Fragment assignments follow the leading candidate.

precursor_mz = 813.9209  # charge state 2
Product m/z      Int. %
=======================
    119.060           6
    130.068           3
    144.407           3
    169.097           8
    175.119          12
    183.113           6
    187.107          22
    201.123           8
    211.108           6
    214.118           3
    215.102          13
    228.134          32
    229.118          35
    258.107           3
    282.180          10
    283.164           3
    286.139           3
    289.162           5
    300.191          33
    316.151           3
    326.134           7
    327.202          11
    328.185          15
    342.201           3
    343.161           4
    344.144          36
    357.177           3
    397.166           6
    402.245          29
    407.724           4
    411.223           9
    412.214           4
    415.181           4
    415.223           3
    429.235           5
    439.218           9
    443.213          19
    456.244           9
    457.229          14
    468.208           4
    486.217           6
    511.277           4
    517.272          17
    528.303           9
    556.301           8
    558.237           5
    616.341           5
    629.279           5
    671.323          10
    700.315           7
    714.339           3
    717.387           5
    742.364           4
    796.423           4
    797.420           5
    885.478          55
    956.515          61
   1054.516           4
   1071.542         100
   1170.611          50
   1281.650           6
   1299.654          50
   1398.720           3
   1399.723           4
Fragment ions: 175.119 is y1; 289.162 is y2; 402.245 is y3; 517.272 is y4; 616.341 is y5; 717.387 is y6; 407.724 is y7(2+); 885.478 is y8; 956.515 is y9; 1071.542 is y10; 1170.611 is y11; 1299.654 is y12; 1398.720 is y13; 229.118 is b2; 328.185 is b3; 457.229 is b4; 556.301 is b5; 671.323 is b6; 742.364 is b7; 796.423 is y7-H2O; 797.420 is y7-NH3; 1054.516 is y10-NH3; 1281.650 is y12-H2O; 211.108 is b2-H2O; 439.218 is b4-H2O; 201.123 is a2; 300.191 is a3; 429.235 is a4; 528.303 is a5; 169.097 is AP internal; 187.107 is N[+0.9840]V-CO internal; 215.102 is N[+0.9840]V internal; 228.134 is LN internal; 258.107 is DAA internal; 286.139 is VDA internal; 316.151 is TVD internal; 326.134 is N[+0.9840]VE-H2O internal; 343.161 is DLN internal; 344.144 is N[+0.9840]VE internal; 357.177 is VDAA internal; 415.181 is EVDA internal; 443.213 is N[+0.9840]VEV internal; 1399.723 is y13 iso1
Candidate peptides:
1) LN[+0.9840]VEVDAAPTVDLNR, probable, 95%
Elemental formula: C69H115N19O26
Calculated monoisotopic mass: 1625.8261 Da
Protein match: Keratin, type I cuticular Ha1 (KRT31, Q15323)
Location: 209-223
Order not shown by the fragments: L1-N2

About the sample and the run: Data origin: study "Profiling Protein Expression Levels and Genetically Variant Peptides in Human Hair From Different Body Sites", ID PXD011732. Sample origin: Homo sapiens. The protease used was trypsin. Instrument: Q Exactive, HCD.